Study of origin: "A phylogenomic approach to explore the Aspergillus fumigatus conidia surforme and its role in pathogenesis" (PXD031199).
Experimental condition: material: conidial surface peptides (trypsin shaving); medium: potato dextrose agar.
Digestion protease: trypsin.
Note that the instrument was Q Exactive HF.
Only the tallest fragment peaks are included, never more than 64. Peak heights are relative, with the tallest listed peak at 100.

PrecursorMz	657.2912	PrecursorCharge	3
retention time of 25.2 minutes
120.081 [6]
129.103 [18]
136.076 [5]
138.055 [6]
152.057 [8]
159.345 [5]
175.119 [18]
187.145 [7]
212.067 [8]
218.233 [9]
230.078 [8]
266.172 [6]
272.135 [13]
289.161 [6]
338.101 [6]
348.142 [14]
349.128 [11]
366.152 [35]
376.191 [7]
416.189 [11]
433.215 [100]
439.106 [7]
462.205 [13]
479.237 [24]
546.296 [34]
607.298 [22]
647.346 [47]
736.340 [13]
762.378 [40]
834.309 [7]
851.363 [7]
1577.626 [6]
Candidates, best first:
1. NNHLQEDDNQDTIGSNR | 99%
Modified residues: none
Monoisotopic mass: 1968.8522 Da
Precursor mass error: -0.2 ppm
Explained intensity: 82%
Observed mass: 1968.852 Da
Stretches of unproven order: N1-H3, D8-Q10
Fragment matches: 175.119 y1, 212.067 b2-NH3, 230.078 int(DN), 272.135 y2-NH3, 289.161 y2, 348.142 b3-H2O, 349.128 b3-NH3, 366.152 b3, 376.191 y3, 416.189 y4-NH3, 433.215 y4, 462.205 b4-NH3, 479.237 b4, 546.296 y5, 607.298 b5, 647.346 y6, 736.340 b6, 762.378 y7, 851.363 b7